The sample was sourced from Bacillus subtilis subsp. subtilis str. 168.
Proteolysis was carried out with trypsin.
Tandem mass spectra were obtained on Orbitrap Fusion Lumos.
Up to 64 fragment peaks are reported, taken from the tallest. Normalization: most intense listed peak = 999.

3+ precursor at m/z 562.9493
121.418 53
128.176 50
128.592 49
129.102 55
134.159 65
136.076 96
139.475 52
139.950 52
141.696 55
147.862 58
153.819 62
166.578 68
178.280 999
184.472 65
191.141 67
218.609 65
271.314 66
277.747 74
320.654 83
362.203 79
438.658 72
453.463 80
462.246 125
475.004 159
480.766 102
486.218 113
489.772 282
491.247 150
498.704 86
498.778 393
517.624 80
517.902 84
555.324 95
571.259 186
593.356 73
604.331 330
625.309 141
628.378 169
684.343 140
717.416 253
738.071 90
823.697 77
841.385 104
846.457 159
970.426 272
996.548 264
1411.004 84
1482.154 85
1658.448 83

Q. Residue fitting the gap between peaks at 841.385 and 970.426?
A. Between the peaks lies a gap of 129.041, matching glutamate (E), for which the residue mass is 129.043.

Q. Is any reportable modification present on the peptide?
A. The answer is no.

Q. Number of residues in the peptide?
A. It has 14 residues.

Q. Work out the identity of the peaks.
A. [(362.203, "y3 +NTK"), (491.247, "y4 +E"), (604.331, "y5 +L"), (717.416, "y6 +L"), (846.457, "y7 +E"), (462.246, "b4"), (625.309, "b5 +Y"), (841.385, "b7 +SE"), (970.426, "b8 +E"), (129.102, "y1-H2O"), (136.076, "imm. Y")]

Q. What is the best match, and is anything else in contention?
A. HPINYSEELLENTK (99%)

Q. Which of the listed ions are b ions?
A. b4, b5, b7 and b8.